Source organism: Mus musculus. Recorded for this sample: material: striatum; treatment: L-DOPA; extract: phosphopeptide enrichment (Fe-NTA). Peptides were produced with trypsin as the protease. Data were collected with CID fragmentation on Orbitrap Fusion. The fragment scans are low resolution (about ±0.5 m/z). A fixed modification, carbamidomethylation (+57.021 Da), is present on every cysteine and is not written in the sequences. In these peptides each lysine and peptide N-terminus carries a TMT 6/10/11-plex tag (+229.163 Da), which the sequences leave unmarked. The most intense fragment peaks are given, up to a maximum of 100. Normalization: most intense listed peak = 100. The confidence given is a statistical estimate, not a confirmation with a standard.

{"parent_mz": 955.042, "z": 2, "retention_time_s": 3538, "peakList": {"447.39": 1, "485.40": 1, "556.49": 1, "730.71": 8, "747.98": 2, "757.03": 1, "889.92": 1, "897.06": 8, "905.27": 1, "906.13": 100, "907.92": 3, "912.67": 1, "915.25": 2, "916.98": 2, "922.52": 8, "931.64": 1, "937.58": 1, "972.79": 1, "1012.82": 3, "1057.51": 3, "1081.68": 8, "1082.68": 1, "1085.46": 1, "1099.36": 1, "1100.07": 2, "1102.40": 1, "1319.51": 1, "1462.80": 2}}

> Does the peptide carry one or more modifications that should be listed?
Yes, namely phosphorylation on S7.

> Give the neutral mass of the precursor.
Taking the proton mass 1.00728 off the m/z and then multiplying by 2 gives 1908.069 Da.

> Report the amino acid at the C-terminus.
Lysine, symbol K.

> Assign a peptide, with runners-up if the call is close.
SPAAVKS(ph)PGEAK (confidence 0.99)

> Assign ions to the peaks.
906.13 = parent-98(2+); 730.71 = y5; 1081.68 = b7-98; 1012.82 = b6; 1462.80 = b10; 447.39 = y2; 1082.68 = b7-98 M+1

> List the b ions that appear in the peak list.
b6 and b10.

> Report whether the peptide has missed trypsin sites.
Cleavage did not occur after K6; the total is 1.